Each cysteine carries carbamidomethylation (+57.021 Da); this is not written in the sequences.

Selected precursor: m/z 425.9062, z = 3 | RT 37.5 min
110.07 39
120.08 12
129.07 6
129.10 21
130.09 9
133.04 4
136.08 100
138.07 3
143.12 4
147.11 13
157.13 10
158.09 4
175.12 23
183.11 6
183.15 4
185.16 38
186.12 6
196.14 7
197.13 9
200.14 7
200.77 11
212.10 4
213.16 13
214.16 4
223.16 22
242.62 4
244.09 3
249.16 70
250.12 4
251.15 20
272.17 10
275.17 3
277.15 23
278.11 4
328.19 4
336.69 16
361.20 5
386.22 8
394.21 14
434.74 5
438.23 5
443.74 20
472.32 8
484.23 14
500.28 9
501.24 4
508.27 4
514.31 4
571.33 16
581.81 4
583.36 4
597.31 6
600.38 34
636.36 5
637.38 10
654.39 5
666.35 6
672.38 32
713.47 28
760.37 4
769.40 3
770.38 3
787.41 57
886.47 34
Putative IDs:
1. IYIVDTGKNPR	near certain
Modifications: none; Chemical formula: C57H94N16O17; Precursor mass error: -1.2 ppm; Backbone bonds with an ion: 10 of 10; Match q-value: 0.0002; Order not shown by the fragments: none
Annotated peaks:
mz,ion
136.08,imm Y
158.09,y1-NH3
175.12,y1
185.16,IV-CO internal
186.12,GK internal
212.10,NP internal
213.16,IV internal
249.16,a2
272.17,y2
277.15,b2
336.69,y6++
386.22,y3
394.21,y7++
434.74,y8-H2O++
443.74,y8++
500.28,y9++
514.31,y4
571.33,y5
581.81,y10++
672.38,y6
769.40,y7-H2O
770.38,y7-NH3
787.41,y7
886.47,y8

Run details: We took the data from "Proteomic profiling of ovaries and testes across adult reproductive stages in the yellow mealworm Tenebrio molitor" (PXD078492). The sample was prepared from Tenebrio molitor. Experimental condition: material: ovary; time: 1 days post-eclosion. Digested with trypsin. How were the spectra acquired? On Q Exactive HF, using HCD.